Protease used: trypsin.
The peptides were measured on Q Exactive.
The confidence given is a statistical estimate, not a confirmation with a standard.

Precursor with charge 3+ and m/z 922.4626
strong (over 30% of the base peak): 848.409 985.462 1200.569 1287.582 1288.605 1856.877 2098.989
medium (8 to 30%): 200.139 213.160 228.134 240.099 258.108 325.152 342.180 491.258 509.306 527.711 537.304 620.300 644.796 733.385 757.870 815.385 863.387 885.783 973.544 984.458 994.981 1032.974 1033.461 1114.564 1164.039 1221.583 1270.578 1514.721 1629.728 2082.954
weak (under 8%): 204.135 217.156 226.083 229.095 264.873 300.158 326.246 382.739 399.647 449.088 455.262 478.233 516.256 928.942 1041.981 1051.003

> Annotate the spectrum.
200.139 int. LN-28, 213.160 b2, 228.134 int. LN, 229.095 int. NN, 326.246 b3, 342.180 int. LNN, 455.262 int. LLNN, 491.258 y4, 537.304 b5-17, 620.300 y5, 733.385 y6, 757.870 y13^2, 815.385 y14^2, 848.409 y7, 928.942 y16^2, 984.458 y17-17^2, 985.462 y8, 1200.569 y10, 1270.578 y11-17, 1287.582 y11, 1514.721 y13, 1629.728 y14, 1856.877 y16, 2098.989 y18

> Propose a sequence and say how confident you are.
VLLNNINQNLDNLSSQHDLENTTR
Match confidence: 0.99

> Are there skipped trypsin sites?
There are none.

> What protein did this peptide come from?
FG-nucleoporin (CAALFM_CR02610CA, A0A1D8PS91), residues 399 to 422.

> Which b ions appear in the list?
b2 and b3.